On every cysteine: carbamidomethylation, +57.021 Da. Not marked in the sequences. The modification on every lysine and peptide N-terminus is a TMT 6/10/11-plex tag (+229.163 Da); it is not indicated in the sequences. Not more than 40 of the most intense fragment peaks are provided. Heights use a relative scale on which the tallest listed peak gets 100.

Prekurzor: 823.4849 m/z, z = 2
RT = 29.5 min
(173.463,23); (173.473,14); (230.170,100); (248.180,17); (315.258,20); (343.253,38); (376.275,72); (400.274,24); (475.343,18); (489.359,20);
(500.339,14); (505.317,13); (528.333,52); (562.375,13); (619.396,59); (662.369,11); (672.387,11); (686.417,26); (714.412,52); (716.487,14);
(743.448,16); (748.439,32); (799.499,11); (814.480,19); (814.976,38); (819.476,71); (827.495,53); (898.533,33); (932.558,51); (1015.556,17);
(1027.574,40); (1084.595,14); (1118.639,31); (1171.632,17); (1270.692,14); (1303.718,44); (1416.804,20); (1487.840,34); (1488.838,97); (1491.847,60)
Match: LGQWLAEGSVK (0.99)
Formula: C70[13C]8H126N16[15N]2O20; Intensity explained: 72%; Bond coverage: 10 of 10; Protein's organism: Chaetomium thermophilum; Observed mass: 1644.955 Da
Peak annotations:
tag ion 230.17
a1 315.26
b1 343.25
y1 376.28
b2 400.27
y2 475.34
a3 500.34
b3 528.33
y3 562.38
y4 619.40
a4 686.42
b4 714.41
y5 748.44
a5 799.50
parent-18^2 814.48
parent-17^2 814.98
y6 819.48
b5 827.50
b6 898.53
y7 932.56
b7 1027.57
b8 1084.60
y8 1118.64
b9 1171.63
b10 1270.69
y10 1303.72

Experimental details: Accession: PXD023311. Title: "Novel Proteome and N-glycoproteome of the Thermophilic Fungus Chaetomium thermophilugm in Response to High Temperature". Origin (species): Thermochaetoides thermophila. Sample details: strain: CGMCC 3.17990; material: mycelium; medium: CCM medium; time: 3 days growth; temperature: 30, 50 and 55 °C mixed in one TMT set; fraction: 17. The peptides come from proteins digested with trypsin. The instrument was Q Exactive Plus, and the fragmentation method was HCD.